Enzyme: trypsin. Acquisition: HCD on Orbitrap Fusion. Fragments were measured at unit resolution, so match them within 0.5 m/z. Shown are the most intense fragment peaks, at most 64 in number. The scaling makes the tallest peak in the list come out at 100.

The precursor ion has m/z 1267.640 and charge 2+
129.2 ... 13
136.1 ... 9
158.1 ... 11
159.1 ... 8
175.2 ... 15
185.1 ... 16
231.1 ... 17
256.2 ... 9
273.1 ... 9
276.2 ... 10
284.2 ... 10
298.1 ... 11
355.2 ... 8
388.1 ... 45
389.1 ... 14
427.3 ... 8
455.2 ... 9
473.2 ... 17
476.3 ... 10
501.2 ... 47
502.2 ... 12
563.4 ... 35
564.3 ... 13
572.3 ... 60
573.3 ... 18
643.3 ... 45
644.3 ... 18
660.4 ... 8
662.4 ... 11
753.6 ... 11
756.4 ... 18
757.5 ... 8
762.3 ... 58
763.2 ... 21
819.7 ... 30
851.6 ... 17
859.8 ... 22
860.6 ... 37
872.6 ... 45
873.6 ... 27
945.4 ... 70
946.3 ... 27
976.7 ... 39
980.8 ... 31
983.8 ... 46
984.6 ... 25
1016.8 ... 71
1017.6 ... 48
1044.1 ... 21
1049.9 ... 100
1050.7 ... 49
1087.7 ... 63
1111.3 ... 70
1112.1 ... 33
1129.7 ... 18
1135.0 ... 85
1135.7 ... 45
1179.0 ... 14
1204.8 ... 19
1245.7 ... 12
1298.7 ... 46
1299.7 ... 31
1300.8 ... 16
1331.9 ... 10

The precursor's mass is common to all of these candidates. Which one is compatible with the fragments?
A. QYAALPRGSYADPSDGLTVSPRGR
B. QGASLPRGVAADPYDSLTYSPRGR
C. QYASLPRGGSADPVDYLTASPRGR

C, sequence QYASLPRGGSADPVDYLTASPRGR.

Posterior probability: 98%
Matched peaks: 136.1 = imm(Y); 158.1 = y1-NH3; 175.2 = y1; 388.1 = y3; 389.1 = y3 M+1; 563.4 = b5; 564.3 = b5 M+1; 572.3 = y5; 573.3 = y5 M+1; 643.3 = y6; 644.3 = y6 M+1; 660.4 = b6; 1135.7 = y10; 1331.9 = y12